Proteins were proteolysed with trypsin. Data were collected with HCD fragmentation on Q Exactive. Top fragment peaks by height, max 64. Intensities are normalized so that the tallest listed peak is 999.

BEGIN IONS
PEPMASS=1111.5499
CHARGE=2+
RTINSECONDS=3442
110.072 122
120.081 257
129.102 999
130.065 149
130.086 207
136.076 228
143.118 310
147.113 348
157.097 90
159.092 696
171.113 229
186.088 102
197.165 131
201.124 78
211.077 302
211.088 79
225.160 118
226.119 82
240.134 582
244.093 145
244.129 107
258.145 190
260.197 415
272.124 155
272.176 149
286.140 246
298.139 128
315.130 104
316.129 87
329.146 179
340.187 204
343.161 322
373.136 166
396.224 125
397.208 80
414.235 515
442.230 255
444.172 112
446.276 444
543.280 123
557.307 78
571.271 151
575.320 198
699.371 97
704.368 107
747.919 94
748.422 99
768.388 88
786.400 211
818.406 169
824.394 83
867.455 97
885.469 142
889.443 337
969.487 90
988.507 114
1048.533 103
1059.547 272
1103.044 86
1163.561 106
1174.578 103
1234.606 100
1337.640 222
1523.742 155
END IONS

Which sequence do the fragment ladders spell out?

The neutral mass is 2221.085 Da for the 2+ precursor at m/z 1111.5499.

Reading the y ions from the C-terminus, with water plus a proton (19.018) as the start:
y1 147.113: +128.095 = K
y2 260.197: +113.084 = L/I
y3 446.276: +186.079 = W
y4 575.320: +129.044 = E
y5 704.368: +129.048 = E
y6 818.406: +114.038 = N
y7 889.443: +71.037 = A
y8 988.507: +99.064 = V
y9 1059.547: +71.040 = A
y10 1174.578: +115.031 = D
y11 1337.640: +163.062 = Y
y13 1523.742: +186.102 = tentatively S + V, order unknown
From the last y ion to the intact peptide (MH+): 698.35 = a stretch that the mass alone does not identify

b-ion ladder, read starting at the N-terminus, from a single proton (1.007):
b2 171.113: +170.106 = tentatively A + V, or G + L/I, order unknown
b3 286.140: +115.027 = D
b4 343.161: +57.021 = G
b5 442.230: +99.069 = V
b6 571.271: +129.041 = E
b7 699.371: +128.100 = K
b8 786.400: +87.029 = S
b9 885.469: +99.069 = V
b10 1048.533: +163.064 = Y
b11 1163.561: +115.028 = D
b12 1234.606: +71.045 = A

Putting the steps together: <170.106>DGVEKSVYDAVANEEWLK. This is not a full sequence. L is written for L/I.

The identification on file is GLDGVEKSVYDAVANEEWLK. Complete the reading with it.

170.106 = GL (calculated 170.106)
Its calculated mass is 2221.090 Da, and the precursor gives 2221.085.

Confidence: 0.99
Fragment ions: 129.102 is y(1)-H2O; 130.086 is y(1)-NH3; 136.076 is imm(Y); 143.118 is a(2); 147.113 is y(1); 157.097 is GV internal; 159.092 is imm(W); 171.113 is b(2); 186.088 is AN internal; 244.093 is NE internal; 258.145 is a(3); 260.197 is y(2); 272.124 is DGV internal; 286.140 is b(3); 315.130 is ANE internal; 316.129 is EW internal; 343.161 is b(4); 373.136 is NEE internal; 414.235 is a(5); 442.230 is b(5); 444.172 is ANEE internal; 446.276 is y(3); 543.280 is a(6); 557.307 is y(4)-H2O; 571.271 is b(6); 575.320 is y(4); 699.371 is b(7); 704.368 is y(5); 768.388 is b(8)-H2O; 786.400 is b(8); 818.406 is y(6); 824.394 is b(16)^2; 867.455 is b(9)-H2O; 885.469 is b(9); 889.443 is y(7); 988.507 is y(8); 1048.533 is b(10); 1059.547 is y(9); 1103.044 is parent-NH3^2; 1163.561 is b(11); 1174.578 is y(10); 1234.606 is b(12); 1337.640 is y(11); 1523.742 is y(13)